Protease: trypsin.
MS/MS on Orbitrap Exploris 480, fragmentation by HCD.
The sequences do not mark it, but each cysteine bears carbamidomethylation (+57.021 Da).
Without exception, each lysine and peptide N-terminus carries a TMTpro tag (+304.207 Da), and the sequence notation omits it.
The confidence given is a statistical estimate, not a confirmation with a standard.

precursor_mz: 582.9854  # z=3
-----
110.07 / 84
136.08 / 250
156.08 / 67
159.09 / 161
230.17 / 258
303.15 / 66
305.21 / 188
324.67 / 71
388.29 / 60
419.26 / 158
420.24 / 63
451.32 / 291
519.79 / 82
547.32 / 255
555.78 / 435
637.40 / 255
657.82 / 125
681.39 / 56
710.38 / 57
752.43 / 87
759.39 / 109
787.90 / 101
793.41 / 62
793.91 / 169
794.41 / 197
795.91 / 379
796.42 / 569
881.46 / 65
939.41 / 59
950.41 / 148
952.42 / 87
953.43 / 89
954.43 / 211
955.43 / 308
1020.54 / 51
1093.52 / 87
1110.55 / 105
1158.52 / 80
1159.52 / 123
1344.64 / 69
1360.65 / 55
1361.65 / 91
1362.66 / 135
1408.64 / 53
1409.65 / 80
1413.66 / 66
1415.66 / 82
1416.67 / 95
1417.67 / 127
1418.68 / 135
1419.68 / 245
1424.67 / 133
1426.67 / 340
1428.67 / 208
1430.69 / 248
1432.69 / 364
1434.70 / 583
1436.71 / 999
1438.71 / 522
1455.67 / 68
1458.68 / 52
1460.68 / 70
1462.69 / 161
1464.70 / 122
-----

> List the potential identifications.
NQYREDWK (secure)

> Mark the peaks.
y1 = 451.32; y2 = 637.40; y3 = 752.43; y4 = 881.46; b1 = 419.26; b2 = 547.32; b3 = 710.38; b6 = 1110.55; b6++ = 555.78; y5-NH3 = 1020.54; b6-NH3 = 1093.52; imm(Y) = 136.08; imm(W) = 159.09; cleaved tag = 305.21

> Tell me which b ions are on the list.
b1, b2, b3 and b6.

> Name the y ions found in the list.
y1, y2, y3 and y4.

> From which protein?
DNA topoisomerase 1 (Top1, Q04750), residues 461 to 468.